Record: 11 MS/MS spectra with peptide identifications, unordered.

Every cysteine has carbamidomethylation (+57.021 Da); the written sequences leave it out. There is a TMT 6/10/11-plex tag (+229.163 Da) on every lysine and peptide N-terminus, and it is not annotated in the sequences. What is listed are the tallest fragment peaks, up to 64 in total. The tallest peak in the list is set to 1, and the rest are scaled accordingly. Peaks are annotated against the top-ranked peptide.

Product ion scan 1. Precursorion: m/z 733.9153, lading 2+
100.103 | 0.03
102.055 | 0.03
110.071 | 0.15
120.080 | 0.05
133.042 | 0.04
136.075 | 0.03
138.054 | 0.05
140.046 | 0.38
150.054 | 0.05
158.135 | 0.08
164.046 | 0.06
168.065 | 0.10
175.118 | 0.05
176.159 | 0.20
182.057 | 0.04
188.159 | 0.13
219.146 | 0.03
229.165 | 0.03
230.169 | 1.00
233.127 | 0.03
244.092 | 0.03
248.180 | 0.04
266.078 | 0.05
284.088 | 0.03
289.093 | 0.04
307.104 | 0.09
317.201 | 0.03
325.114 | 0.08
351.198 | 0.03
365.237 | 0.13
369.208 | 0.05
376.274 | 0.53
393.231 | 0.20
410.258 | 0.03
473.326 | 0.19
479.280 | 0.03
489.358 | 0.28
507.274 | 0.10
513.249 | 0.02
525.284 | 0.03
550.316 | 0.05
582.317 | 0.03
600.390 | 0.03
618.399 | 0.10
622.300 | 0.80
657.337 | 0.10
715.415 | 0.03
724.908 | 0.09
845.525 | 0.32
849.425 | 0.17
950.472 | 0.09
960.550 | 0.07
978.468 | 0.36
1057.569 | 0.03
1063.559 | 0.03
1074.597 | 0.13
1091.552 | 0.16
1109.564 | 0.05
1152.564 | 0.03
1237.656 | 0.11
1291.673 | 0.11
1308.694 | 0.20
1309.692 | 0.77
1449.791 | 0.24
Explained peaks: {"376.274": "y1 +K", "489.358": "y2 +I", "618.399": "y3 +E", "845.525": "y5 +IN", "960.550": "y6 +D", "1074.597": "y7 +N", "393.231": "b1 +Y", "507.274": "b2 +N", "622.300": "b3 +D", "849.425": "b5 +IN", "978.468": "b6 +E", "1091.552": "b7 +I", "600.390": "y3-H2O", "715.415": "y4-NH3", "1057.569": "y7-NH3", "365.237": "a1", "479.280": "a2", "950.472": "a6", "1063.559": "a7", "724.908": "parent-H2O^2", "244.092": "NE internal", "102.055": "imm. E", "136.075": "imm. Y", "230.169": "intact tag"}
Best candidate: YNDINEIK
Confidence: 99%
Modified residues: only the fixed ones
Calculated mass: 1465.8182 Da
Intensity explained: 55%
Organism: Nematostella vectensis
Neutral mass: 1465.816 Da

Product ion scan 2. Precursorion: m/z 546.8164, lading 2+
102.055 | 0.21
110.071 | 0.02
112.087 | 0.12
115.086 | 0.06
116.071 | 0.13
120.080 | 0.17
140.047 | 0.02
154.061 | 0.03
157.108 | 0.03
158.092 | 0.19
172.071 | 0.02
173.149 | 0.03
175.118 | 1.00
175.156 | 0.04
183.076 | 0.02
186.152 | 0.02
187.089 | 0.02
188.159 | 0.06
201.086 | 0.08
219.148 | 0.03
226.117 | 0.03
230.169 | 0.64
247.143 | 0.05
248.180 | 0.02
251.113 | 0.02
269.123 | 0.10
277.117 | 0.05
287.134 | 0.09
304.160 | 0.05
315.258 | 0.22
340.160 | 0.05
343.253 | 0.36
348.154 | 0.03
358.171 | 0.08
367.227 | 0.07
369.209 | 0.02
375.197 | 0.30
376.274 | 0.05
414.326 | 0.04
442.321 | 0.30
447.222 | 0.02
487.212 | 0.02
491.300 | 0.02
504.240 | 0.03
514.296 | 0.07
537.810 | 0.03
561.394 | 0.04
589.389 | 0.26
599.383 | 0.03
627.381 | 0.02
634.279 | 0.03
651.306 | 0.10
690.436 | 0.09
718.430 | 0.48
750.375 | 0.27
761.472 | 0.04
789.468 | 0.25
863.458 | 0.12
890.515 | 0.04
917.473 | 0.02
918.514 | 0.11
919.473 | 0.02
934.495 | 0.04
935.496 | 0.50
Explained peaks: {"175.118": "y1 +R", "304.160": "y2 +E", "375.197": "y3 +A", "504.240": "y4 +E", "651.306": "y5 +F", "750.375": "y6 +V", "343.253": "b1 +I", "442.321": "b2 +V", "589.389": "b3 +F", "718.430": "b4 +E", "789.468": "b5 +A", "918.514": "b6 +E", "157.108": "y1-H2O", "158.092": "y1-NH3", "287.134": "y2-NH3", "358.171": "y3-NH3", "487.212": "y4-NH3", "634.279": "y5-NH3", "315.258": "a1", "414.326": "a2", "561.394": "a3", "690.436": "a4", "761.472": "a5", "890.515": "a6", "537.810": "parent-H2O^2", "183.076": "EA-H2O internal", "201.086": "EA internal", "219.148": "VF-CO internal", "247.143": "VF internal", "277.117": "FE internal", "348.154": "FEA internal", "447.222": "VFEA internal", "102.055": "imm. E", "112.087": "imm. R-NH3", "120.080": "imm. F", "230.169": "intact tag"}
Best candidate: IVFEAER
Confidence: 99%
Modified residues: only the fixed ones
Calculated mass: 1091.6178 Da
Intensity explained: 78%
Organism: Nematostella vectensis
Neutral mass: 1091.618 Da

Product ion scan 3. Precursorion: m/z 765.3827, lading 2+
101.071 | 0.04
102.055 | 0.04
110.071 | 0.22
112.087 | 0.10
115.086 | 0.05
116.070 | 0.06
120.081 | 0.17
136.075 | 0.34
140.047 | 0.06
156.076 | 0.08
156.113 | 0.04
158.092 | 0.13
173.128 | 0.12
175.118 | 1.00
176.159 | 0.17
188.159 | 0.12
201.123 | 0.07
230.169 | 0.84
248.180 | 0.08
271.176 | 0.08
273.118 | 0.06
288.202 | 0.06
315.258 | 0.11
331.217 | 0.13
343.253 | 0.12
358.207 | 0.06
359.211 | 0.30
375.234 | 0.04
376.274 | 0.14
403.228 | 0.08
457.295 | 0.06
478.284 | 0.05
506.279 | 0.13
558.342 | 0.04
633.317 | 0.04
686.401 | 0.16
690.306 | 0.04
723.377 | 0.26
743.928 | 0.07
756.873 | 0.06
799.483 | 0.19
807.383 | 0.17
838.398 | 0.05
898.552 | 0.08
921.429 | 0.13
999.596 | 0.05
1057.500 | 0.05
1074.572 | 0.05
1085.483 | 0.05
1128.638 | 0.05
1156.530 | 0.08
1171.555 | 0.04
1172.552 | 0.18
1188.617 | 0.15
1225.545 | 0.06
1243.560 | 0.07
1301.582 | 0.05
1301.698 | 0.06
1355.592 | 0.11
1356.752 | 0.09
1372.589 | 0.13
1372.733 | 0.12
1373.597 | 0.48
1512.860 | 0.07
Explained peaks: {"175.118": "y1 +R", "288.202": "y2 +I", "375.234": "y3 +S", "723.377": "y6 +NYA", "838.398": "y7 +D", "1171.555": "y9 +FW", "359.211": "b1 +E", "506.279": "b2 +F", "807.383": "b4 +WD", "921.429": "b5 +N", "158.092": "y1-NH3", "271.176": "y2-NH3", "358.207": "y3-NH3", "331.217": "a1", "478.284": "a2", "756.873": "parent-NH3^2", "102.055": "imm. E", "112.087": "imm. R-NH3", "120.081": "imm. F", "136.075": "imm. Y", "230.169": "intact tag"}
Best candidate: EFWDNYASIR
Confidence: 99%
Modified residues: only the fixed ones
Calculated mass: 1528.7513 Da
Intensity explained: 50%
Organism: Nematostella vectensis
Neutral mass: 1528.751 Da

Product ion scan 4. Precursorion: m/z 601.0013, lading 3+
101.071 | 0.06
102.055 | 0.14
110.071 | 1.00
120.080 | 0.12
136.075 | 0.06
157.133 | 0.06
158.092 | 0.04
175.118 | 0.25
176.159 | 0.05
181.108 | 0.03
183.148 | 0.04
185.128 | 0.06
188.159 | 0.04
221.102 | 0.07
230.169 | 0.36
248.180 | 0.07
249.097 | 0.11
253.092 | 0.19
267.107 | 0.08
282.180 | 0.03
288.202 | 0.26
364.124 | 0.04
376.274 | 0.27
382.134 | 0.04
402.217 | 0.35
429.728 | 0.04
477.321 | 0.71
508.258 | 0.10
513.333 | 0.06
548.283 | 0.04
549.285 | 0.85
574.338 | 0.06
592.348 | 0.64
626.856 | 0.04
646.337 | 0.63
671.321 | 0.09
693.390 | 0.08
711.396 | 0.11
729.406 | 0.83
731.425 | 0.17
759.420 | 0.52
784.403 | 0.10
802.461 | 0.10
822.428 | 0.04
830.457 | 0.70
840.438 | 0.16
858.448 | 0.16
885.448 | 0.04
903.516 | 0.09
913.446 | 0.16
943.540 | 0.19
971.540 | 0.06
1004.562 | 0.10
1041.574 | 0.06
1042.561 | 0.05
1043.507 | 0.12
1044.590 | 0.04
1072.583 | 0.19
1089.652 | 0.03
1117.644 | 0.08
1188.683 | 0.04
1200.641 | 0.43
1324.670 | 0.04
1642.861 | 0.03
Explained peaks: {"376.274": "y1 +K", "477.321": "y2 +T", "592.348": "y3 +D", "729.406": "y4 +H", "858.448": "y5 +E", "429.728": "y5^2", "971.540": "y6 +L", "1042.561": "y7 +A", "626.856": "y9^2 +PI", "402.217": "b2 +GD", "549.285": "b3 +F", "646.337": "b4 +P", "759.420": "b5 +I", "830.457": "b6 +A", "943.540": "b7 +L", "1072.583": "b8 +E", "1324.670": "b10 +HD", "574.338": "y3-H2O", "711.396": "y4-H2O", "840.438": "y5-H2O", "731.425": "a5", "802.461": "a6", "1044.590": "a8", "157.133": "IA-CO internal", "185.128": "IA internal", "249.097": "EH-H2O internal", "253.092": "HD internal", "267.107": "EH internal", "282.180": "PIA internal", "364.124": "EHD-H2O internal", "382.134": "EHD internal", "102.055": "imm. E", "110.071": "imm. H", "120.080": "imm. F", "230.169": "intact tag"}
Best candidate: GDFPIALEHDTK
Confidence: 99%
Modified residues: only the fixed ones
Calculated mass: 1799.9823 Da
Intensity explained: 77%
Neutral mass: 1799.982 Da

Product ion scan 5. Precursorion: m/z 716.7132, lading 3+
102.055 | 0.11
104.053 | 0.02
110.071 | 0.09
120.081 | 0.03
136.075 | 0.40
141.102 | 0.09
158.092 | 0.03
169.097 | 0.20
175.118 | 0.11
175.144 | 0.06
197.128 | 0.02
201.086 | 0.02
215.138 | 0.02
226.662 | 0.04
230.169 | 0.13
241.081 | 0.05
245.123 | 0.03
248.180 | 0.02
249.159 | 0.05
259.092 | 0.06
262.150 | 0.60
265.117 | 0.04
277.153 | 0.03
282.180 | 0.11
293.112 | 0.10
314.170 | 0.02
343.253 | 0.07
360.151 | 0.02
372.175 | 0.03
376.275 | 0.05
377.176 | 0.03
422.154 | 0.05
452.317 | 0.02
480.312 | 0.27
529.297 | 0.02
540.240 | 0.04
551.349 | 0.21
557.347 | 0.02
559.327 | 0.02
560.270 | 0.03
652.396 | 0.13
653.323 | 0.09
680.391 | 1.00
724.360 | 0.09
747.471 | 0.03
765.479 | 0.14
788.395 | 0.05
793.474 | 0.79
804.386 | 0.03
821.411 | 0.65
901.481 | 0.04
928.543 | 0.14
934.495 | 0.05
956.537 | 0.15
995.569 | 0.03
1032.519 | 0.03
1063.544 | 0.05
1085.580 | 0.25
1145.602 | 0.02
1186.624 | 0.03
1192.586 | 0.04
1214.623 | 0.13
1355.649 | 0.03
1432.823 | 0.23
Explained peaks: {"175.118": "y1 +R", "262.150": "y2 +S", "377.176": "y3 +D", "540.240": "y4 +Y", "653.323": "y5 +L", "724.360": "y6 +A", "821.411": "y7 +P", "934.495": "y8 +L", "1063.544": "y9 +E", "1192.586": "y10 +E", "1355.649": "y11 +Y", "343.253": "b1 +L", "480.312": "b2 +H", "551.349": "b3 +A", "680.391": "b4 +E", "793.474": "b5 +L", "956.537": "b6 +Y", "1085.580": "b7 +E", "1214.623": "b8 +E", "158.092": "y1-NH3", "245.123": "y2-NH3", "360.151": "y3-NH3", "804.386": "y7-NH3", "452.317": "a2", "652.396": "a4", "765.479": "a5", "928.543": "a6", "1186.624": "a8", "141.102": "PA-CO internal", "169.097": "PA internal", "201.086": "AE internal", "241.081": "EE-H2O internal", "249.159": "LY-CO internal", "259.092": "EE internal", "265.117": "YE-CO internal", "277.153": "LY internal", "282.180": "LPA internal", "293.112": "YE internal", "314.170": "AEL internal", "372.175": "EEL internal", "422.154": "YEE internal", "560.270": "PALYD internal", "102.055": "imm. E", "110.071": "imm. H", "136.075": "imm. Y", "230.169": "intact tag"}
Best candidate: LHAELYEELPALYDSR
Confidence: 99%
Modified residues: only the fixed ones
Calculated mass: 2147.1102 Da
Intensity explained: 90%
Organism: Nematostella vectensis
Neutral mass: 2147.118 Da

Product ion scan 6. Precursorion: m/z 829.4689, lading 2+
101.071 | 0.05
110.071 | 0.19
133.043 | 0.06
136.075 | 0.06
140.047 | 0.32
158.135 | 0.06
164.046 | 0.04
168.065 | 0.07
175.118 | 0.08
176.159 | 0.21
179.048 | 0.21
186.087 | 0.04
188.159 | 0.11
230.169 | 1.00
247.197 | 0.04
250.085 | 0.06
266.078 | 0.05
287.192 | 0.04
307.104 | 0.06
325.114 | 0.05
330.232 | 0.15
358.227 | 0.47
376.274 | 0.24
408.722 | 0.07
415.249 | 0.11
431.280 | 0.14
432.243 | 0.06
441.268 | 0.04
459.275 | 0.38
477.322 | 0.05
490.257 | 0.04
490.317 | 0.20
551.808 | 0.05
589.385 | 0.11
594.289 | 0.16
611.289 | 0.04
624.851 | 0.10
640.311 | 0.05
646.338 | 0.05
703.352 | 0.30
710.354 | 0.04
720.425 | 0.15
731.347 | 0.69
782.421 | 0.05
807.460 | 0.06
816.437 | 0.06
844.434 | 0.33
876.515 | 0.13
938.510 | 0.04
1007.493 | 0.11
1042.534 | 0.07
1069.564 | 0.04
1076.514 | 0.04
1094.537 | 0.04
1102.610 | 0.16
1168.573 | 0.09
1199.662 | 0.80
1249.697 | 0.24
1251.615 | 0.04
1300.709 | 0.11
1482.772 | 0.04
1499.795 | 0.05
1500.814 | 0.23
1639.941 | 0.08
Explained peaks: {"376.274": "y1 +K", "490.317": "y2 +N", "589.385": "y3 +V", "720.425": "y4 +M", "876.515": "y6 +GV", "1102.610": "y8 +PE", "551.808": "y8^2", "1199.662": "y9 +P", "1300.709": "y10 +T", "358.227": "b1 +Q", "459.275": "b2 +T", "782.421": "b5 +PPE", "938.510": "b7 +GV", "441.268": "b2-H2O", "330.232": "a1", "431.280": "a2", "101.071": "imm. Q", "230.169": "intact tag"}
Best candidate: QTPPEGVMVNK
Confidence: 99%
Modified residues: only the fixed ones
Calculated mass: 1656.9275 Da
Intensity explained: 46%
Organism: Nematostella vectensis
Neutral mass: 1656.923 Da

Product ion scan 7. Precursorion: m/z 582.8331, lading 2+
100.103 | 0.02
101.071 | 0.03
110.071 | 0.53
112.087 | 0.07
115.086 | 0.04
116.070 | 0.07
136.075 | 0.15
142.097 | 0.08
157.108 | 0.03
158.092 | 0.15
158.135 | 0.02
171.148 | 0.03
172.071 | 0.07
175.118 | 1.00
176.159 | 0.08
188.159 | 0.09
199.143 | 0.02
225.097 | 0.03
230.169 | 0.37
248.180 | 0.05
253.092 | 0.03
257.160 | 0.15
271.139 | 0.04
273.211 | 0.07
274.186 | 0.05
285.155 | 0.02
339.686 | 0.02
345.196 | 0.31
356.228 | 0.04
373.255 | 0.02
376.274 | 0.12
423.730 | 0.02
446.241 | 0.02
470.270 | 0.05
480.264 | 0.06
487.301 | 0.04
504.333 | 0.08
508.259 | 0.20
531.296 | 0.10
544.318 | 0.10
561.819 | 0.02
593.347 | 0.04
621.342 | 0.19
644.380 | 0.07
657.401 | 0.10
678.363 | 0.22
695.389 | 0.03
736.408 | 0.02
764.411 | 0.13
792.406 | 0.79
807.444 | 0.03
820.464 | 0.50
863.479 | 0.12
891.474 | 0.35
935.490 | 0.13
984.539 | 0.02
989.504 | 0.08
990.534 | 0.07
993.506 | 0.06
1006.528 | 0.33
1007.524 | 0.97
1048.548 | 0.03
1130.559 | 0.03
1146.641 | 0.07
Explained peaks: {"175.118": "y1 +R", "274.186": "y2 +V", "373.255": "y3 +V", "487.301": "y4 +N", "544.318": "y5 +G", "657.401": "y6 +L", "820.464": "y7 +Y", "345.196": "b1 +D", "508.259": "b2 +Y", "621.342": "b3 +L", "678.363": "b4 +G", "792.406": "b5 +N", "891.474": "b6 +V", "990.534": "b7 +V", "157.108": "y1-H2O", "158.092": "y1-NH3", "257.160": "y2-NH3", "356.228": "y3-NH3", "470.270": "y4-NH3", "480.264": "a2", "593.347": "a3", "764.411": "a5", "863.479": "a6", "171.148": "VV-CO internal", "172.071": "GN internal", "199.143": "VV internal", "271.139": "GNV internal", "285.155": "LGN internal", "112.087": "imm. R-NH3", "136.075": "imm. Y", "230.169": "intact tag"}
Best candidate: DYLGNVVR
Confidence: 99%
Modified residues: only the fixed ones
Calculated mass: 1163.6502 Da
Intensity explained: 62%
Organism: Nematostella vectensis
Neutral mass: 1163.652 Da

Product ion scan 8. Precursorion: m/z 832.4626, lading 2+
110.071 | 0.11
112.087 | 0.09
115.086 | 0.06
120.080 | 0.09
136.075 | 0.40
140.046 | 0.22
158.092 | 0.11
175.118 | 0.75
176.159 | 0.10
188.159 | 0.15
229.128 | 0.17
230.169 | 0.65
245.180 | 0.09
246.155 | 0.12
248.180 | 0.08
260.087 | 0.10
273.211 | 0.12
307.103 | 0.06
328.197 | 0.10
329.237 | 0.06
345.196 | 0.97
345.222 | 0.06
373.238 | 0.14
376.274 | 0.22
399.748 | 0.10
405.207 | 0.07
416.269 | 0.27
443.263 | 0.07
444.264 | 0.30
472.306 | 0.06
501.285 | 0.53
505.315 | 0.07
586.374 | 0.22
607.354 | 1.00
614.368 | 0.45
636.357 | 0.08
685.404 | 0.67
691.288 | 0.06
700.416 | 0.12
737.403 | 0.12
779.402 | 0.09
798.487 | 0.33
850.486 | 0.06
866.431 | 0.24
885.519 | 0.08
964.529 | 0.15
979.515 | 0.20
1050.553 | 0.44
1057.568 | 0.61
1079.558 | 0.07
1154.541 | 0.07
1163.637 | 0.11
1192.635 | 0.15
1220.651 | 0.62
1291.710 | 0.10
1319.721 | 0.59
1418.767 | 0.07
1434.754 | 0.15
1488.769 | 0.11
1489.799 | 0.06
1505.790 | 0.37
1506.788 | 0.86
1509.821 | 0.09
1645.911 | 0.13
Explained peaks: {"175.118": "y1 +R", "246.155": "y2 +A", "345.222": "y3 +V", "607.354": "y5 +YV", "779.402": "y7 +GD", "866.431": "y8 +S", "979.515": "y9 +I", "1050.553": "y10 +A", "1163.637": "y11 +I", "345.196": "b1 +D", "444.264": "b2 +V", "501.285": "b3 +G", "614.368": "b4 +I", "685.404": "b5 +A", "798.487": "b6 +I", "885.519": "b7 +S", "1057.568": "b9 +GD", "1418.767": "b12 +YVV", "1489.799": "b13 +A", "158.092": "y1-NH3", "229.128": "y2-NH3", "328.197": "y3-NH3", "416.269": "a2", "586.374": "a4", "260.087": "SGD internal", "112.087": "imm. R-NH3", "136.075": "imm. Y", "230.169": "intact tag"}
Best candidate: DVGIAISGDYVVAR
Confidence: 99%
Modified residues: only the fixed ones
Calculated mass: 1662.9144 Da
Intensity explained: 61%
Organism: Nematostella vectensis
Neutral mass: 1662.911 Da

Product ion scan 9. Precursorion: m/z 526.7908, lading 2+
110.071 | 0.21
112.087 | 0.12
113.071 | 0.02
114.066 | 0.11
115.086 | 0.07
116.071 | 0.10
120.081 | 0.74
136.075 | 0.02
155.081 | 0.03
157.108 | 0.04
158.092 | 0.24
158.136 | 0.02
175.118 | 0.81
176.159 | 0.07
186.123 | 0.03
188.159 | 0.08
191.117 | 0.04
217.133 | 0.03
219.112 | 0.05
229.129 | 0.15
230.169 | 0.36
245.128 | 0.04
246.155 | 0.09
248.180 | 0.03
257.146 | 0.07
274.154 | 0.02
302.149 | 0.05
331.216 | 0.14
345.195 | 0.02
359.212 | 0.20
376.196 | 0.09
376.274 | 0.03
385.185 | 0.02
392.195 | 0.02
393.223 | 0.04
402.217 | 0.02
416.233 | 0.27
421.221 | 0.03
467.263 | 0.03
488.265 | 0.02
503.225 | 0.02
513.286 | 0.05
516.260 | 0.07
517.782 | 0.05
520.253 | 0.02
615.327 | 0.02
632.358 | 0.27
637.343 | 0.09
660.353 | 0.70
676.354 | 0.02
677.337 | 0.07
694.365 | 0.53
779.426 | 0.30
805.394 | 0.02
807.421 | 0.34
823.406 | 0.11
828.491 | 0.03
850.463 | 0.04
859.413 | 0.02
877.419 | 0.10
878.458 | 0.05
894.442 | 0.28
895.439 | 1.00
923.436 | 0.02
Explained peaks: {"175.118": "y1 +R", "246.155": "y2 +A", "393.223": "y3 +F", "637.343": "y5 +PF", "694.365": "y6 +G", "359.212": "b1 +E", "416.233": "b2 +G", "513.286": "b3 +P", "660.353": "b4 +F", "807.421": "b5 +F", "878.458": "b6 +A", "157.108": "y1-H2O", "158.092": "y1-NH3", "229.129": "y2-NH3", "376.196": "y3-NH3", "677.337": "y6-NH3", "331.216": "a1", "632.358": "a4", "779.426": "a5", "850.463": "a6", "517.782": "parent-H2O^2", "155.081": "GP internal", "191.117": "FA-CO internal", "217.133": "PF-CO internal", "219.112": "FA internal", "245.128": "PF internal", "302.149": "GPF internal", "392.195": "PFF internal", "112.087": "imm. R-NH3", "120.081": "imm. F", "230.169": "intact tag"}
Best candidate: EGPFFAR
Confidence: 99%
Modified residues: only the fixed ones
Calculated mass: 1051.5654 Da
Intensity explained: 69%
Organism: Nematostella vectensis
Neutral mass: 1051.567 Da

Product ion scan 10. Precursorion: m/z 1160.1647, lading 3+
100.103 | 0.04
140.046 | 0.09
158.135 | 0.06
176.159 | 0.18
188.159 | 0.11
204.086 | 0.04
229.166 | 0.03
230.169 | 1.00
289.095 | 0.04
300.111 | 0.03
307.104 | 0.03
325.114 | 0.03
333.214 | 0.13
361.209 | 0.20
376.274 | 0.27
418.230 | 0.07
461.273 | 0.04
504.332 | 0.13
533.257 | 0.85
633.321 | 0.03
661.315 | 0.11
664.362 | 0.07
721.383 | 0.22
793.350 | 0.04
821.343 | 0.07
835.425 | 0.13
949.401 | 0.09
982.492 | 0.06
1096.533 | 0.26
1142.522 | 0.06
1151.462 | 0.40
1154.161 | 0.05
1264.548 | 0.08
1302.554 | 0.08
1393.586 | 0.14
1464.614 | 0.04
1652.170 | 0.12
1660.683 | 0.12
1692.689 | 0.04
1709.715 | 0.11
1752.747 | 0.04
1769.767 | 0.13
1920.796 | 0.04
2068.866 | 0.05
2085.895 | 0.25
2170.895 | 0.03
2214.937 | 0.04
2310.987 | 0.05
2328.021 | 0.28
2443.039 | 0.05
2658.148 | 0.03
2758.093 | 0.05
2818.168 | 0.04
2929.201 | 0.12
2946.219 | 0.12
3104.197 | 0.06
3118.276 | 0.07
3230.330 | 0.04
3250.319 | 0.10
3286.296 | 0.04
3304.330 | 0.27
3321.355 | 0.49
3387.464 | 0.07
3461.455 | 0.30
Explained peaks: {"376.274": "y1 +K", "504.332": "y2 +Q", "664.362": "y3 +C", "721.383": "y4 +G", "835.425": "y5 +N", "982.492": "y6 +F", "1142.522": "y7 +C", "1302.554": "y8 +C", "1769.767": "y12", "2085.895": "y14 +CR", "2214.937": "y15 +E", "2328.021": "y16 +I", "2443.039": "y17 +D", "2658.148": "y19 +QS", "2818.168": "y20 +C", "2946.219": "y21 +Q", "3118.276": "y23 +GD", "361.209": "b1 +M", "418.230": "b2 +G", "533.257": "b3 +D", "661.315": "b4 +Q", "821.343": "b5 +C", "949.401": "b6 +Q", "1151.462": "b8 +SD", "1264.548": "b9 +I", "1393.586": "b10 +E", "1709.715": "b12 +CR", "1920.796": "b14 +PN", "2758.093": "b20", "1752.747": "y12-NH3", "2068.866": "y14-NH3", "2310.987": "y16-NH3", "2929.201": "y21-NH3", "1464.614": "y21-H2O^2", "1692.689": "b12-NH3", "333.214": "a1", "633.321": "a4", "793.350": "a5", "1154.161": "parent-H2O^3", "289.095": "QC internal", "230.169": "intact tag"}
Best candidate: MGDQCQSDIECRPNQQCCFNGCQK
Confidence: 99%
Modified residues: only the fixed ones
Calculated mass: 3477.4817 Da
Intensity explained: 69%
Organism: Nematostella vectensis
Neutral mass: 3477.472 Da

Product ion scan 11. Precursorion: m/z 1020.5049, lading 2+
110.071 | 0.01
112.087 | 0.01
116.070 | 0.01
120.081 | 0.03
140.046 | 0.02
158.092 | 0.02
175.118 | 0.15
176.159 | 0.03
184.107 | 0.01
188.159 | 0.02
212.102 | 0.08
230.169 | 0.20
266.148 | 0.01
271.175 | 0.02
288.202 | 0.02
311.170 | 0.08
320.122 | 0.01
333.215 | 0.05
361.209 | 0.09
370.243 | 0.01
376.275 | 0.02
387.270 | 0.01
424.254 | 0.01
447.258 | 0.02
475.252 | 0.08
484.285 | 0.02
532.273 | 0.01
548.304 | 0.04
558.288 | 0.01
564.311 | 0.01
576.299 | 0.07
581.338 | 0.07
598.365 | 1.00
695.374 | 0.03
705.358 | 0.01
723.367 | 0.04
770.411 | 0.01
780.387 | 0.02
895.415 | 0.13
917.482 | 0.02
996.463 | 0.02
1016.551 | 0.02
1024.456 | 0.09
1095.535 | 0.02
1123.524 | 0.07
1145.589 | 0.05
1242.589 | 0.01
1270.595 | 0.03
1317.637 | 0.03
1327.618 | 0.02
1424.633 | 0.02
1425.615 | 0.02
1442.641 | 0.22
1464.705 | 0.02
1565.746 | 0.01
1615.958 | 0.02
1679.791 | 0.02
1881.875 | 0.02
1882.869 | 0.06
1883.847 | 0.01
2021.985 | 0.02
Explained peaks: {"175.118": "y1 +R", "288.202": "y2 +L", "387.270": "y3 +V", "598.365": "y5 +PN", "770.411": "y7 +GD", "917.482": "y8 +F", "1016.551": "y9 +V", "1145.589": "y10 +E", "1317.637": "y12 +GD", "1464.705": "y13 +F", "1565.746": "y14 +T", "1679.791": "y15 +N", "361.209": "b1 +M", "475.252": "b2 +N", "576.299": "b3 +T", "723.367": "b4 +F", "780.387": "b5 +G", "895.415": "b6 +D", "1024.456": "b7 +E", "1123.524": "b8 +V", "1270.595": "b9 +F", "1327.618": "b10 +G", "1442.641": "b11 +D", "158.092": "y1-NH3", "271.175": "y2-NH3", "370.243": "y3-NH3", "484.285": "y4-NH3", "581.338": "y5-NH3", "695.374": "y6-H2O", "558.288": "b3-H2O", "705.358": "b4-H2O", "1424.633": "b11-H2O", "1425.615": "b11-NH3", "333.215": "a1", "447.258": "a2", "548.304": "a3", "996.463": "a7", "1095.535": "a8", "184.107": "PN-CO internal", "212.102": "PN internal", "311.170": "PNV internal", "320.122": "FGD internal", "424.254": "PNVL internal", "112.087": "imm. R-NH3", "120.081": "imm. F", "230.169": "intact tag"}
Best candidate: MNTFGDEVFGDPNVLR
Confidence: 99%
Modified residues: only the fixed ones
Calculated mass: 2038.9985 Da
Intensity explained: 92%
Organism: Nematostella vectensis
Neutral mass: 2038.995 Da

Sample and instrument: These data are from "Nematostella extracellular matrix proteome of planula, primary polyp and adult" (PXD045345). Sample from Nematostella vectensis. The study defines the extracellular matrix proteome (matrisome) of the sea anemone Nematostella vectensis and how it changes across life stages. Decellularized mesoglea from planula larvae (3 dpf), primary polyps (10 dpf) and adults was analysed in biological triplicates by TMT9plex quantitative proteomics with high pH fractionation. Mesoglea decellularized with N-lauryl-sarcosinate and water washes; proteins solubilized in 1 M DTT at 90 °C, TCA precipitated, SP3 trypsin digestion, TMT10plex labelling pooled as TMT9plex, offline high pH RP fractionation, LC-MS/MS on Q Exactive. The enzyme used for digestion was trypsin. Tandem mass spectra were obtained on Q Exactive.